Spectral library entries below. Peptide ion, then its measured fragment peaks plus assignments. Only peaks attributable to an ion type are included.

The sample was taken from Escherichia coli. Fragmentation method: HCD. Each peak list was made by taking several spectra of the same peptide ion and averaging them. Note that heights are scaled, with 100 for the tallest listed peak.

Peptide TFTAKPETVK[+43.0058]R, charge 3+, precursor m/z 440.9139
120.0810 41 imm F
158.0939 5 y1-17
175.1190 23 y1
221.1283 100 a2
231.1125 4 b2-18
249.1231 9 b2
332.1595 3 b3-18
377.7113 3 y6-18(2+)
386.7198 10 y6(2+)
450.7669 11 y7(2+)
529.3084 3 y4-17
536.8091 8 y9(2+)
546.3354 7 y4
610.3416 3 y10(2+)
675.3827 4 y5
755.4047 21 y6-17
772.4312 53 y6
Confidence: 95%